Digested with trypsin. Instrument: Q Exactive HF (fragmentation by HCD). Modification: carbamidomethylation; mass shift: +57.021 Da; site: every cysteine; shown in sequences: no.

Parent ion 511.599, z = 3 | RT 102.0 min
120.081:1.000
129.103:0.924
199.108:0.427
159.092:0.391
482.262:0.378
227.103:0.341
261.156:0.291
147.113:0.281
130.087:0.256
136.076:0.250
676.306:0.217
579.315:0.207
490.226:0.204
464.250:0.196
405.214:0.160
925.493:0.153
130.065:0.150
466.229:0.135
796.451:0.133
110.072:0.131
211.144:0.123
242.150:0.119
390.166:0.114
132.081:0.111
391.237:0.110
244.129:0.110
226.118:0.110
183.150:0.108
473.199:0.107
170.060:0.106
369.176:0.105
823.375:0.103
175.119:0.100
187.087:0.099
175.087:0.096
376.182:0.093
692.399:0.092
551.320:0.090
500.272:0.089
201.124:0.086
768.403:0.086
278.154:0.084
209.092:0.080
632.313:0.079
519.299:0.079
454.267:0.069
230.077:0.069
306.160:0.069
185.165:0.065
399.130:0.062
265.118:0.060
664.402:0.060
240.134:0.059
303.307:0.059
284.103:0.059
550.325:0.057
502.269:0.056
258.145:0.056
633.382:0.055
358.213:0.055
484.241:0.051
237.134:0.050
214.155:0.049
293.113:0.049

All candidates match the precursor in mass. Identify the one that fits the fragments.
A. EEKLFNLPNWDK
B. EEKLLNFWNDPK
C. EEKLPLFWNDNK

C, peptide EEKLPLFWNDNK.

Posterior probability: 98%
Peak assignments: y1+ = 147.113, y2+ = 261.156, y3+ = 376.182, y4+ = 490.226, y5+ = 676.306, y6+ = 823.375, b4+ = 500.272, y1-H2O+ = 129.103, y1-NH3+ = 130.087, y2-NH3+ = 244.129, y4-NH3+ = 473.199, b3-H2O+ = 369.176, b4-H2O+ = 482.262, b5-H2O+ = 579.315, b6-H2O+ = 692.399, LP-CO internal = 183.150, LP internal = 211.144, ND internal = 230.077, EK-H2O internal = 240.134, EK internal = 258.145, PLF internal = 358.213, imm(F) = 120.081, imm(W) = 159.092